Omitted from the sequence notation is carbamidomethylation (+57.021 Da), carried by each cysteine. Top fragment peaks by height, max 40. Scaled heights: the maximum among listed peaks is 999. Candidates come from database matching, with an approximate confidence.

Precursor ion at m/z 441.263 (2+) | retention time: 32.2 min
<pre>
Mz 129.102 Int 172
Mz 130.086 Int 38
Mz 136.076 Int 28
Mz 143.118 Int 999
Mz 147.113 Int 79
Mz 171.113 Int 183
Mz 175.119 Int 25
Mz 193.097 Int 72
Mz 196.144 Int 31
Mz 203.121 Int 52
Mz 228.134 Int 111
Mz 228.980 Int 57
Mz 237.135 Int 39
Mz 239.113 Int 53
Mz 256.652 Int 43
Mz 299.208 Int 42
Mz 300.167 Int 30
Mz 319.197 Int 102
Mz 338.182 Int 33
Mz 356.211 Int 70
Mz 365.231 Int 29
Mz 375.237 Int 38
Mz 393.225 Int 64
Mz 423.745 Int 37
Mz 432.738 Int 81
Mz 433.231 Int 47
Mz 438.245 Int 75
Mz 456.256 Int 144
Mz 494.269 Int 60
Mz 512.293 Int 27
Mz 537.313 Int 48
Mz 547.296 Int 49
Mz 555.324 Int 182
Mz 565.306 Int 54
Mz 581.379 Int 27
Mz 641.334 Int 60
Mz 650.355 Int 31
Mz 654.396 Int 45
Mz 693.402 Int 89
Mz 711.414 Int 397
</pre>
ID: GLGVVHTAK
ID confidence: high
Mods: none
Calculated mass: 880.5131 Da
Bonds covered: 6 of 8
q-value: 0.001
Termini: one end was not made by the enzyme
Fragment matches:
129.10 y1-H2O
130.09 y1-NH3
143.12 a2
147.11 y1
171.11 b2
228.13 b3
237.14 internal VH
239.11 internal HT
319.20 y3
338.18 internal VHT
356.21 y7^2
393.23 internal GVVH
438.25 y4-H2O
456.26 y4
537.31 y5-H2O
555.32 y5
654.40 y6
693.40 y7-H2O
711.41 y7

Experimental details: Recorded for this sample: organism: Metallosphaera javensis; material: whole cells; treatment: none (host monoculture). Digest: trypsin. Spectra were acquired by HCD fragmentation; the instrument was Orbitrap Exploris 480.